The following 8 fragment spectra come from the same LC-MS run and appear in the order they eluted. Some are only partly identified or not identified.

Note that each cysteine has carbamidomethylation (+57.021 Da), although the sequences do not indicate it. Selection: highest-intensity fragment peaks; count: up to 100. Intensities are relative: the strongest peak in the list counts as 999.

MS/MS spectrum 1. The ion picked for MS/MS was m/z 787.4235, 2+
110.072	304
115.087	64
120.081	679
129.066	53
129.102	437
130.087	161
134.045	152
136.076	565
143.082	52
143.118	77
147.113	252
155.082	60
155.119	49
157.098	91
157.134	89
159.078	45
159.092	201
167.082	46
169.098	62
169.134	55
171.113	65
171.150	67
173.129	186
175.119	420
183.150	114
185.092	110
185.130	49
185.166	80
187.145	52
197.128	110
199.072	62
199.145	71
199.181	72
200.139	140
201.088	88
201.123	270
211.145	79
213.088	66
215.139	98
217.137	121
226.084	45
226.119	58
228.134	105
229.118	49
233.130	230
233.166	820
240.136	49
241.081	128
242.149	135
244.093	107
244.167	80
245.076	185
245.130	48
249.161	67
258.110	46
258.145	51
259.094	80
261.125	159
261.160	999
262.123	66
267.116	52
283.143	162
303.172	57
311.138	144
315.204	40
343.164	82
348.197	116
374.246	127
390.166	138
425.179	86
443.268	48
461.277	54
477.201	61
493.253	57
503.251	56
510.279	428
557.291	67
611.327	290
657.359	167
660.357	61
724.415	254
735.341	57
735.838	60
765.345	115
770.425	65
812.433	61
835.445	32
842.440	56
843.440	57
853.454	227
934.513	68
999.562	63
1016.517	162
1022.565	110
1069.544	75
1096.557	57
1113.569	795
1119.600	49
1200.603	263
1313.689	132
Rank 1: LFLSPYELTPTHR
Estimated confidence: almost certain
Cleavages seen: 9 of 12
Identified fragments: imm. H = 110.07, imm. F = 120.08, imm. Y = 136.08, int SP-CO = 157.10, int SP-H2O = 167.08, int LS-CO = 173.13, y1 = 175.12, int SP = 185.09, int LT-CO = 187.15, int LT-H2O = 197.13, int LS = 201.12, int LT = 215.14, int PY-CO = 233.13, a2 = 233.17, int PY = 261.13, b2 = 261.16, b3 = 374.25, int PYE = 390.17, b4-H2O = 443.27, b4 = 461.28, int SPYE = 477.20, y4-NH3 = 493.25, int PYEL = 503.25, y4 = 510.28, y9^2+ = 557.29, y5 = 611.33, y6 = 724.42, y7-H2O = 835.45, y7 = 853.45, y8 = 1016.52, y9 = 1113.57, y10 = 1200.60, y11 = 1313.69

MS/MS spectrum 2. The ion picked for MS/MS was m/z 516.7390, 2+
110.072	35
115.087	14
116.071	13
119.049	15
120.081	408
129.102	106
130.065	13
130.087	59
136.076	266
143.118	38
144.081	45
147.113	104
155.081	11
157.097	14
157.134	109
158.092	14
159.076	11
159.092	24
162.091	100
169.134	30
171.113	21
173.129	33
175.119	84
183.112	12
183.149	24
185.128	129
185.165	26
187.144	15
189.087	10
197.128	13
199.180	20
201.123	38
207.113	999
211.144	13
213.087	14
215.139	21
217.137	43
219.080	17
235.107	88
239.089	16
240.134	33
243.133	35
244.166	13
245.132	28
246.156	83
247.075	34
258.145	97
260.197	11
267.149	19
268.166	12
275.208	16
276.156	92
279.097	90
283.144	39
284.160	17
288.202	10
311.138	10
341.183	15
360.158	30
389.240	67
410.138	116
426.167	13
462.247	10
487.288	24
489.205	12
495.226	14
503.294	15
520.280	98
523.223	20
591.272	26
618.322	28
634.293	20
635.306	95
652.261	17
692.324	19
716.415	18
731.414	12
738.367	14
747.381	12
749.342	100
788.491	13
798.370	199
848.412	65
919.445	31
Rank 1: SFYDMLEK
Estimated confidence: almost certain
Cleavages seen: 6 of 7
Identified fragments: imm. F = 120.08, y1-H2O = 129.10, y1-NH3 = 130.09, imm. Y = 136.08, y1 = 147.11, a2 = 207.11, int LE-CO = 215.14, int ML-CO = 217.14, int DM-CO = 219.08, b2 = 235.11, int LE = 243.13, int ML = 245.13, int DM = 247.08, y2-H2O = 258.15, y2 = 276.16, int YD = 279.10, int FY-CO = 283.14, int FY = 311.14, int DML = 360.16, y3 = 389.24, int YDM = 410.14, int FYD = 426.17, int DMLE = 489.21, y4 = 520.28, int YDML = 523.22, y5 = 635.31, y6 = 798.37

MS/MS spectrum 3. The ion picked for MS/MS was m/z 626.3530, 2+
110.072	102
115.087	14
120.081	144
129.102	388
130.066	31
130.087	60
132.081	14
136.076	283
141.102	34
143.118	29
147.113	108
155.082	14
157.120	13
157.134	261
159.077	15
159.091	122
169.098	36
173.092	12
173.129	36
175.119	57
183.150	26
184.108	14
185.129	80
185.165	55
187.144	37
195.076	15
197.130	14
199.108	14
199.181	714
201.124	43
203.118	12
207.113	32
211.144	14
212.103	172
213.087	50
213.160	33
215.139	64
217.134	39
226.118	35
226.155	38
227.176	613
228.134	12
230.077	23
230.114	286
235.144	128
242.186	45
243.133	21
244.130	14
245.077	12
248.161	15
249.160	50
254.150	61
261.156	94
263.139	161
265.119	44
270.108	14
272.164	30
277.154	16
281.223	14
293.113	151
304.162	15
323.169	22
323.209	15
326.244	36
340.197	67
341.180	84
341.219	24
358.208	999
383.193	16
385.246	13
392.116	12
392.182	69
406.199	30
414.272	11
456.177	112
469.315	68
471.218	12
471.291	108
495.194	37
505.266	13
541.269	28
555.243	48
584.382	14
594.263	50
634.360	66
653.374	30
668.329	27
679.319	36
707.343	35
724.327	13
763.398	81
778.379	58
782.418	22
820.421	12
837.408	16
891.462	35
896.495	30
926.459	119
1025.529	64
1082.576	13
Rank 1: LLVYEYLPNK
Estimated confidence: about even
Alternatives: LLVYEYIPNK (about even)
Identified fragments, taking the likeliest candidate: y1-H2O = 129.10, y1-NH3 = 130.09, imm. Y = 136.08, y1 = 147.11, int LP-CO = 183.15, int PN-CO = 184.11, int LV-CO = 185.17, a2 = 199.18, int LP = 211.14, int PN = 212.10, int LV = 213.16, b2 = 227.18, int VY-CO = 235.14, y2-NH3 = 244.13, int YL-CO = 249.16, y2 = 261.16, int VY = 263.14, int YE-CO = 265.12, int YL = 277.15, int YE = 293.11, b3 = 326.24, y3-H2O = 340.20, y3-NH3 = 341.18, y3 = 358.21, int VYE = 392.18, int EYL = 406.20, int YEY = 456.18, y4 = 471.29, int LVYE = 505.27, int VYEY = 555.24, y5 = 634.36, y6 = 763.40, y7 = 926.46, y8 = 1025.53

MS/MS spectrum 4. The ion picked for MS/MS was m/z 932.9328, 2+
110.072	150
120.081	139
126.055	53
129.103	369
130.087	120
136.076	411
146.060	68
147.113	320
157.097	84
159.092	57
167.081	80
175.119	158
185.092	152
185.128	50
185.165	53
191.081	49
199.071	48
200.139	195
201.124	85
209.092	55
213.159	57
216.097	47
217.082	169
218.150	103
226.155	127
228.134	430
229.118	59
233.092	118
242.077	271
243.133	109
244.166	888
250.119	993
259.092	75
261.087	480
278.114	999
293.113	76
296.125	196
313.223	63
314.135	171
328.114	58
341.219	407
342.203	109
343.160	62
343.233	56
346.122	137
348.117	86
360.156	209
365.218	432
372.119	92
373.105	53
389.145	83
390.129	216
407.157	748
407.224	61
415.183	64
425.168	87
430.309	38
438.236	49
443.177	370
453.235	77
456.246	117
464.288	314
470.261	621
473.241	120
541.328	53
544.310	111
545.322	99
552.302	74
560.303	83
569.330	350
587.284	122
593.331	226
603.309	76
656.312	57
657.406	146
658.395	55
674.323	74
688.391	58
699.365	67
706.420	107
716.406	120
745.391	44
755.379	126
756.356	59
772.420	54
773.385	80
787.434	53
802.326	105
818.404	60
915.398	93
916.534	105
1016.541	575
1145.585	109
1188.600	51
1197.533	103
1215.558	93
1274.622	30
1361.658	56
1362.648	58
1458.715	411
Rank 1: NYEPSEEPFDINSVPK
Estimated confidence: almost certain
Cleavages seen: 11 of 15
Identified fragments: imm. F = 120.08, y1-H2O = 129.10, y1-NH3 = 130.09, imm. Y = 136.08, y1 = 147.11, int PS-CO = 157.10, int PS-H2O = 167.08, int PS = 185.09, int SE-H2O = 199.07, int IN-CO = 200.14, int DI-CO = 201.12, int SE = 217.08, y2-H2O = 226.16, int IN = 228.13, int DI = 229.12, y2 = 244.17, a2 = 250.12, int EE = 259.09, b2-NH3 = 261.09, b2 = 278.11, int YE = 293.11, int EPS-H2O = 296.13, int EPS = 314.14, int SEE-H2O = 328.11, int DIN = 343.16, y3 = 343.23, int SEE = 346.12, int PFD = 360.16, b3-H2O = 389.15, b3-NH3 = 390.13, b3 = 407.16, int EPSE = 443.18, int PFDI = 473.24, y5 = 544.31, int PFDIN = 587.28, y7 = 772.42, y9 = 1016.54, y10 = 1145.59, y11 = 1274.62, y12 = 1361.66, y13 = 1458.72

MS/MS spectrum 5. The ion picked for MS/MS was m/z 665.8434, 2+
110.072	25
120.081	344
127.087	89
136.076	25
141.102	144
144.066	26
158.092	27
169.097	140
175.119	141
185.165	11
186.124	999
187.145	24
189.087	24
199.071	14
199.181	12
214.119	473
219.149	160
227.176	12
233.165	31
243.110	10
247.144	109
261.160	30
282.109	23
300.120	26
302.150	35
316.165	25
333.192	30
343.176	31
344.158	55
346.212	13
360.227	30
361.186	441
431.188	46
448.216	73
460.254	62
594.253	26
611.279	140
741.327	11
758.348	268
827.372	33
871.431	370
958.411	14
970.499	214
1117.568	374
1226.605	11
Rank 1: NVFVIFYSGER
Estimated confidence: almost certain
Cleavages seen: 8 of 10
Identified fragments: imm. F = 120.08, imm. Y = 136.08, y1-NH3 = 158.09, y1 = 175.12, a2 = 186.12, b2 = 214.12, int VF-CO = 219.15, int IF-CO = 233.17, int VF = 247.14, int IF = 261.16, a3 = 333.19, b3-H2O = 343.18, b3-NH3 = 344.16, int VFV = 346.21, int FVI = 360.23, b3 = 361.19, y4-NH3 = 431.19, y4 = 448.22, b4 = 460.25, y5-NH3 = 594.25, y5 = 611.28, y6-NH3 = 741.33, y6 = 758.35, y7 = 871.43, b8 = 970.50, y9 = 1117.57

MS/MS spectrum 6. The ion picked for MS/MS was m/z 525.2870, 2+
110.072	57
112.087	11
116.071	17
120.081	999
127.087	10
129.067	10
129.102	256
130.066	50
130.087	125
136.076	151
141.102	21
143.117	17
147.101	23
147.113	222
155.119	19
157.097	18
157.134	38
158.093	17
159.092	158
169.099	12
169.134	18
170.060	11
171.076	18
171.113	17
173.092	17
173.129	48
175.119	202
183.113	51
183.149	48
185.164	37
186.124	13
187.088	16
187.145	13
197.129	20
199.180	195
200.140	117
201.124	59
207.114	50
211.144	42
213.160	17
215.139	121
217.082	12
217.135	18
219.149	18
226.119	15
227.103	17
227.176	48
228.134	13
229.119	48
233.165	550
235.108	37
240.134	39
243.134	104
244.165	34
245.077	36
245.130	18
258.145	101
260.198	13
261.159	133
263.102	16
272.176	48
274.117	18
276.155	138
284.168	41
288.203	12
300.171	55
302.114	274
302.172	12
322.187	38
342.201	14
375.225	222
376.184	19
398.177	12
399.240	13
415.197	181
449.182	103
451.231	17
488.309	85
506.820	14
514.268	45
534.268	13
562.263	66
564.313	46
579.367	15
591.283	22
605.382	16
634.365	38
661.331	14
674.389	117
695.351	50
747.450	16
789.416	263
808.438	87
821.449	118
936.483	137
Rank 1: LFDWLVEK
Estimated confidence: about even
Alternatives: LFDWIVEK (about even)
Identified fragments, taking the likeliest candidate: imm. F = 120.08, y1-H2O = 129.10, y1-NH3 = 130.09, y1 = 147.11, imm. W = 159.09, int LV-CO = 185.16, int VE-CO = 201.12, int LV = 213.16, int VE = 229.12, a2 = 233.17, int FD-CO = 235.11, y2-H2O = 258.15, b2 = 261.16, int FD = 263.10, int WL-CO = 272.18, int DW-CO = 274.12, y2 = 276.16, int WL = 300.17, int DW = 302.11, int LVE = 342.20, y3 = 375.23, b3 = 376.18, int WLV = 399.24, int DWL = 415.20, int FDW = 449.18, y4 = 488.31, int DWLV = 514.27, a4 = 534.27, b4 = 562.26, y5 = 674.39, y6 = 789.42, y7 = 936.48

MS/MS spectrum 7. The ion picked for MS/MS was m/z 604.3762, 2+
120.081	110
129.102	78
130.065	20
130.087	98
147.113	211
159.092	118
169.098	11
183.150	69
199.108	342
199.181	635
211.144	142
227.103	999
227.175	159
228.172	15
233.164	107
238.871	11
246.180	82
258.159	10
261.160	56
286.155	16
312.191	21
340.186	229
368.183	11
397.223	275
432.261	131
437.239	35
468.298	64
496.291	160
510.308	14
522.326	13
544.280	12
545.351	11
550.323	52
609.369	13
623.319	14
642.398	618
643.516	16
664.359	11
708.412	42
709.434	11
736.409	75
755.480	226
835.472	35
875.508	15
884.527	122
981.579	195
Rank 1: LLPEIPLWVK
Estimated confidence: almost certain
Cleavages seen: 8 of 9
Identified fragments: y1-H2O = 129.10, y1-NH3 = 130.09, y1 = 147.11, imm. W = 159.09, int LP-CO = 183.15, int PE-CO = 199.11, a2 = 199.18, int LP = 211.14, int PE = 227.10, b2 = 227.18, y2-H2O = 228.17, y2 = 246.18, int WV-CO = 258.16, int WV = 286.16, int LPE = 340.19, int PLW = 397.22, y3 = 432.26, int PEIP = 437.24, int PLWV = 496.29, int IPLW = 510.31, y4 = 545.35, int PEIPL = 550.32, y5 = 642.40, y6 = 755.48, y7 = 884.53, y8 = 981.58

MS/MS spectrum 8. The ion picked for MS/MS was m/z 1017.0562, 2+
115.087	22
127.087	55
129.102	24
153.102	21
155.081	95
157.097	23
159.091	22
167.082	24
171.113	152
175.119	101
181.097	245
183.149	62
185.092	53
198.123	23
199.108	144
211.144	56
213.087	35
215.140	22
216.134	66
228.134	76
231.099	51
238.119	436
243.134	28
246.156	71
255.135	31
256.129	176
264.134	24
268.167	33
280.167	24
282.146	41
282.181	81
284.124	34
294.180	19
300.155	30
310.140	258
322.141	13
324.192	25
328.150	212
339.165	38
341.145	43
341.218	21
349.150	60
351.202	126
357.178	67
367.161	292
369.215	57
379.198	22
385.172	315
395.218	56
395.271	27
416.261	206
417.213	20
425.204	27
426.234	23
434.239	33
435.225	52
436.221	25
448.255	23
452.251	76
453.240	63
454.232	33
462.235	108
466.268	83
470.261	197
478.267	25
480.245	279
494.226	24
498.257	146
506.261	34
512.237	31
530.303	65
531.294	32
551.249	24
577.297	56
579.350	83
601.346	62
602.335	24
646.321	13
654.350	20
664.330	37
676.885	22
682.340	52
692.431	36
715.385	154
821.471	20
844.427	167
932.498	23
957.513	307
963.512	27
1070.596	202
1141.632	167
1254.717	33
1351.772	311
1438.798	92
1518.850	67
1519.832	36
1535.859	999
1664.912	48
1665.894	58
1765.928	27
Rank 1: IGPTEPSPLAILENANGLAR
Estimated confidence: almost certain
Cleavages seen: 17 of 19
Identified fragments: int GP-CO = 127.09, b2-H2O = 153.10, int GP = 155.08, int PS-CO = 157.10, int PS-H2O = 167.08, b2 = 171.11, y1 = 175.12, int PT-H2O = 181.10, int PL-CO = 183.15, int PS = 185.09, int PT = 199.11, int PL = 211.14, int TE-H2O = 213.09, int LE-CO = 215.14, int TE = 231.10, int GPT-H2O = 238.12, int LE = 243.13, y2 = 246.16, int GPT = 256.13, int PSP-H2O = 264.13, b3 = 268.17, int PSP = 282.15, int PLA = 282.18, int PTE-H2O = 310.14, int PTE = 328.15, int LEN-H2O = 339.17, a4 = 341.22, b4-H2O = 351.20, int LEN = 357.18, b4 = 369.22, int GPTE = 385.17, y4 = 416.26, int PTEP = 425.20, int PSPLA = 466.27, a5 = 470.26, b5-H2O = 480.25, b5 = 498.26, int PTEPS = 512.24, y5 = 530.30, b6-H2O = 577.30, int PSPLAI = 579.35, y6 = 601.35, a7 = 654.35, b7-H2O = 664.33, b7 = 682.34, y7 = 715.39, y8 = 844.43, y9 = 957.51, b10 = 963.51, y10 = 1070.60, y11 = 1141.63, y12 = 1254.72, y13 = 1351.77, y14 = 1438.80, y15 = 1535.86, y16 = 1664.91, y17 = 1765.93

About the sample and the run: Proteolysis: trypsin. Which instrument? Q Exactive.